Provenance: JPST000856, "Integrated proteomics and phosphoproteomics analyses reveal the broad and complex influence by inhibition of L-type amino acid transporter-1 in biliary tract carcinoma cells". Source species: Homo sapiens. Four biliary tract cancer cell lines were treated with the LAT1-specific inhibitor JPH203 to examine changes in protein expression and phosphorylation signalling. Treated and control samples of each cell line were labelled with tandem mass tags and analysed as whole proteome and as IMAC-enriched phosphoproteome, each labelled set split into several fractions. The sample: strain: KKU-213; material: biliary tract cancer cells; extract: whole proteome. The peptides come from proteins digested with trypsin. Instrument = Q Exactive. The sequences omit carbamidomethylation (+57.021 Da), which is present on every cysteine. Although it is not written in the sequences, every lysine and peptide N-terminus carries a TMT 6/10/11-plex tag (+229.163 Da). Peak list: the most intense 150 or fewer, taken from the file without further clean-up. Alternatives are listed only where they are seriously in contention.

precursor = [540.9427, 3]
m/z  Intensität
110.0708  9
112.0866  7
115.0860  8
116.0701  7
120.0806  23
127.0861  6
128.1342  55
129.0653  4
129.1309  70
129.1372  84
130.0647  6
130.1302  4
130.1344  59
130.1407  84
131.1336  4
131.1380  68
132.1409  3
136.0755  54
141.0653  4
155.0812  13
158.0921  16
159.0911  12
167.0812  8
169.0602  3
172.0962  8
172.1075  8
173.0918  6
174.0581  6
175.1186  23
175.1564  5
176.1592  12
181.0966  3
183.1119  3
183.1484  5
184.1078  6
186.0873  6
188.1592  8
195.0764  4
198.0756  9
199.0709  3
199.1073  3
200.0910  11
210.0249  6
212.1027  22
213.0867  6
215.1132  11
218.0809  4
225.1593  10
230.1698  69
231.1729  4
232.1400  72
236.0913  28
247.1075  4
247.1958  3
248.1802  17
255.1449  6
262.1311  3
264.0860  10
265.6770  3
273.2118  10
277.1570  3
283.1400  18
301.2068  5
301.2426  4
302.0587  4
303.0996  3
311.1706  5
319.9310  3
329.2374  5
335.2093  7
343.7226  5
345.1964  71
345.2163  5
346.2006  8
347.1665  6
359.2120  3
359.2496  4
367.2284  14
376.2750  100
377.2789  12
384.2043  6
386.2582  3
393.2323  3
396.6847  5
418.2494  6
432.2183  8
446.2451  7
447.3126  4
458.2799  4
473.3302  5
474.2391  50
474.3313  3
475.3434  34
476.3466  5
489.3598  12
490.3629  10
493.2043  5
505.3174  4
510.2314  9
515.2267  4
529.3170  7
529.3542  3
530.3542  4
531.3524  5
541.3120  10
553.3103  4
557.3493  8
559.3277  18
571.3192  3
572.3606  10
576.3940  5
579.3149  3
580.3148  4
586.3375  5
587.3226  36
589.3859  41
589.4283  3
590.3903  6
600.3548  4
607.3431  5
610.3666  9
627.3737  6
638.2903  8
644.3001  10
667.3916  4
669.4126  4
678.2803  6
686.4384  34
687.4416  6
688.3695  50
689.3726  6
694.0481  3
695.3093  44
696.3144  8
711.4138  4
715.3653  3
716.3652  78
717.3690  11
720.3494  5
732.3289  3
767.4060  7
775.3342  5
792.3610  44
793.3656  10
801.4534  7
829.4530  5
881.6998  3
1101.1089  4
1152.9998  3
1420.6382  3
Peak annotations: 175.1186 = y1; 232.1400 = y2; 347.1665 = y3; 510.2314 = y4; 638.2903 = y5; 695.3093 = y6; 792.3610 = y7; 396.6847 = y7²⁺; 345.1964 = b1; 474.2391 = b2; 587.3226 = b3; 716.3652 = b4; 829.4530 = b5; 158.0921 = y1-NH3; 215.1132 = y2-NH3; 493.2043 = y4-NH3; 247.1075 = y4-NH3²⁺; 678.2803 = y6-NH3; 775.3342 = y7-NH3; 446.2451 = a2; 559.3277 = a3; 688.3695 = a4; 801.4534 = a5; 283.1400 = int. PGQ; 112.0866 = R-NH3 immonium; 136.0755 = Y immonium; 230.1698 = intact tag; 128.1342 = reporter ion; 129.1309 = reporter ion; 129.1372 = reporter ion; 130.1302 = reporter ion; 130.1344 = reporter ion; 130.1407 = reporter ion; 131.1336 = reporter ion; 131.1380 = reporter ion; 132.1409 = reporter ion isotope; 231.1729 = intact tag isotope; 346.2006 = b1 isotope; 689.3726 = a4 isotope; 696.3144 = y6 isotope; 717.3690 = b4 isotope; 793.3656 = y7 isotope
First choice: N[Deamidated]ELEIPGQYDGR
Reliability: 99%
Competing matches: none
Modified residues: deamidation on N1
Precursor mass error: +4.2 ppm
Backbone bonds with an ion: 11 of 11
Species: Homo sapiens
Precursor neutral mass: 1619.806 Da
Stretches of unproven order: none